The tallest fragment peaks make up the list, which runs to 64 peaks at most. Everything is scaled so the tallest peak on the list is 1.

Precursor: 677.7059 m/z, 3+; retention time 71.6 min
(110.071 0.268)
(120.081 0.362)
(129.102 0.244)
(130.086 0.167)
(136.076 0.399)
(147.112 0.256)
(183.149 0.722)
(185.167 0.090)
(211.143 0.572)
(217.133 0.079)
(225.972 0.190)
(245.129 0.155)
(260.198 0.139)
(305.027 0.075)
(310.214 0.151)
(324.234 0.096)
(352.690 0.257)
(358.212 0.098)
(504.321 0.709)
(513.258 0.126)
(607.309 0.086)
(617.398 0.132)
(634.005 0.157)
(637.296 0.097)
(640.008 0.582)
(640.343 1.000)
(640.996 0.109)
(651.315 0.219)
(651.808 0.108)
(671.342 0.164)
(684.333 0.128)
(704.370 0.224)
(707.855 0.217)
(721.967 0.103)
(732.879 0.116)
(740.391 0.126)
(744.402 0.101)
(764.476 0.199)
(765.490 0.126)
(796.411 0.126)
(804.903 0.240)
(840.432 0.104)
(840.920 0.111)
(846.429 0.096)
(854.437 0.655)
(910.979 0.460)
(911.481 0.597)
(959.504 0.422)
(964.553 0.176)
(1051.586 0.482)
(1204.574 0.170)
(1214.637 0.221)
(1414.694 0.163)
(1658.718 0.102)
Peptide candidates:
#1 IPLVEQHYSAEFLPFLK - 0.99
Precursor error: +4.0 ppm
Explained intensity: 78%
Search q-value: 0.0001
Precursor neutral mass: 2030.096 Da
Stretches of unproven order: Q6-H7, A10-E11, P14-F15
Peak annotations:
(110.071 0.268) imm. H
(120.081 0.362) imm. F
(129.102 0.244) y1-H2O
(130.086 0.167) y1-NH3
(136.076 0.399) imm. Y
(147.112 0.256) y1
(183.149 0.722) a2
(185.167 0.090) unknown
(211.143 0.572) b2
(217.133 0.079) int PF-CO
(225.972 0.190) unknown
(245.129 0.155) int PF
(260.198 0.139) y2
(305.027 0.075) unknown
(310.214 0.151) int PLV
(324.234 0.096) b3
(352.690 0.257) unknown
(358.212 0.098) int FLP
(504.321 0.709) y4
(513.258 0.126) unknown
(607.309 0.086) unknown
(617.398 0.132) y5
(634.005 0.157) unknown
(637.296 0.097) unknown
(640.008 0.582) y16^3
(640.343 1.000) y16^3 13C
(640.996 0.109) unknown
(651.315 0.219) unknown
(651.808 0.108) unknown
(671.342 0.164) unknown
(684.333 0.128) unknown
(704.370 0.224) int PLVEQH
(707.855 0.217) b12^2
(721.967 0.103) unknown
(732.879 0.116) unknown
(740.391 0.126) y12^2
(744.402 0.101) unknown
(764.476 0.199) y6
(765.490 0.126) unknown
(796.411 0.126) unknown
(804.903 0.240) y13^2
(840.432 0.104) unknown
(840.920 0.111) unknown
(846.429 0.096) unknown
(854.437 0.655) y14^2
(910.979 0.460) y15^2
(911.481 0.597) y15^2 13C
(959.504 0.422) y16^2
(964.553 0.176) y8
(1051.586 0.482) y9
(1204.574 0.170) unknown
(1214.637 0.221) y10
(1414.694 0.163) b12
(1658.718 0.102) unknown

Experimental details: organism=Scophthalmus maximus. Recorded for this sample: material: liver lipid droplets; time: 48 hours post-injection; treatment: PBS injection (control). Digestion of the proteins employed trypsin. MS instrument: Q Exactive HF | fragmentation: HCD.